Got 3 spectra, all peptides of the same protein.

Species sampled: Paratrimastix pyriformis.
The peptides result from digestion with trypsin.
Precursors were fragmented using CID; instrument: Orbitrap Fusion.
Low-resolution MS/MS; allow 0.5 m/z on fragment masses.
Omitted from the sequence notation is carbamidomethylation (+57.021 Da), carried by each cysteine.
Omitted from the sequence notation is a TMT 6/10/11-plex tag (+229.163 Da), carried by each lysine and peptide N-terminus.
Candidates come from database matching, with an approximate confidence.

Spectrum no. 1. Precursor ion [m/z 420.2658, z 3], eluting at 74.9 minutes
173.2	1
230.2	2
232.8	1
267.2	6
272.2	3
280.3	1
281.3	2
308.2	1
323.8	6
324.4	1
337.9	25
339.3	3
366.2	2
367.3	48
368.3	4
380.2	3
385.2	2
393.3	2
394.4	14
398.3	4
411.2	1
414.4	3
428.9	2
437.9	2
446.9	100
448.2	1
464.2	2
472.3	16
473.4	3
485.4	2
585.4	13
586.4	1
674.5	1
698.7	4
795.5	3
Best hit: HPPLLSIPR
Reliability: 0.99
Assigned peaks: y(2) 272.2 | b(4)++ 337.9 | a(1) 339.3 | b(1) 367.3 | y(3) 385.2 | b(5)++ 394.4 | y(7)++ 398.3 | prec-H2O+++ 414.4 | b(6)-H2O++ 428.9 | y(8)++ 446.9 | y(4) 472.3 | y(4) M+1 473.4 | y(5) 585.4 | y(5) M+1 586.4 | b(4) 674.5 | y(7) 795.5

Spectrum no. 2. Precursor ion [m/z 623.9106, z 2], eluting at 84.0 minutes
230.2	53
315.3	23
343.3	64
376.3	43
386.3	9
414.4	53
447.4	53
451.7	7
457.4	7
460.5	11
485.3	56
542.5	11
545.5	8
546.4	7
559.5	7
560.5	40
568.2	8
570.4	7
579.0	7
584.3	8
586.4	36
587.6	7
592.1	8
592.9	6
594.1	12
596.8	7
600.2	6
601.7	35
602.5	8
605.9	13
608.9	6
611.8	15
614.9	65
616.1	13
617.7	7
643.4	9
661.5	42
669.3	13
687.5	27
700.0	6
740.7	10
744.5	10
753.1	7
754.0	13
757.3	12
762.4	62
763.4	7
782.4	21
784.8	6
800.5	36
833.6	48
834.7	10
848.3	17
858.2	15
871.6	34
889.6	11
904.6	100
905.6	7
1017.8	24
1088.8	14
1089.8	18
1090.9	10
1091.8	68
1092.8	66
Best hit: LAATTLAK
Reliability: 0.99
Assigned peaks: a(1) 315.3 | b(1) 343.3 | y(1) 376.3 | a(2) 386.3 | b(2) 414.4 | y(2) 447.4 | a(3) 457.4 | b(3) 485.3 | y(3)-H2O 542.5 | y(3) 560.5 | b(4) 586.4 | prec-H2O++ 614.9 | y(4)-H2O 643.4 | y(4) 661.5 | b(5) 687.5 | y(5)-H2O 744.5 | y(5) 762.4 | y(5) M+1 763.4 | b(6) 800.5 | y(6) 833.6 | y(6) M+1 834.7 | b(7) 871.6 | y(7) 904.6 | y(7) M+1 905.6

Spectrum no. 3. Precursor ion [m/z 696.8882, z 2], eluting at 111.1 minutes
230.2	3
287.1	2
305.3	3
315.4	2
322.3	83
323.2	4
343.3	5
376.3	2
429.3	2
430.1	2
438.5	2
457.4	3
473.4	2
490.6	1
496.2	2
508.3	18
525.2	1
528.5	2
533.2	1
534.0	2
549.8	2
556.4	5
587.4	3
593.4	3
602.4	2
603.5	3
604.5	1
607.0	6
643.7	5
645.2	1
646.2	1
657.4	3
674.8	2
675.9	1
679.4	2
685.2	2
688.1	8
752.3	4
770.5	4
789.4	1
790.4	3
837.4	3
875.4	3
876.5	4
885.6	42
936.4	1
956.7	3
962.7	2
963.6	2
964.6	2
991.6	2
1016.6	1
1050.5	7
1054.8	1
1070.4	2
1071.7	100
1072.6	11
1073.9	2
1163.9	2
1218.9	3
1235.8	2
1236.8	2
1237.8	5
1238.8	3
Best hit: INVTLDADFR
Reliability: 0.99
Assigned peaks: y(2)-NH3 305.3 | y(2) 322.3 | b(1) 343.3 | b(2) 457.4 | y(4) 508.3 | b(3) 556.4 | b(4) 657.4 | prec-H2O++ 688.1 | b(5) 770.5 | b(6) 885.6 | b(7) 956.7 | y(9) 1050.5 | b(8) 1071.7 | b(8) M+1 1072.6

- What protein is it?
  ATP-dependent RNA helicase TDRD9 (PAPYR_10848, A0ABQ8U524).

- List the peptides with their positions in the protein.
  LAATTLAK (205-212), HPPLLSIPR (363-371), INVTLDADFR (1170-1179).

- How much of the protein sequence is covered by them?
  Coverage: 27 of 1284 residues, 2%.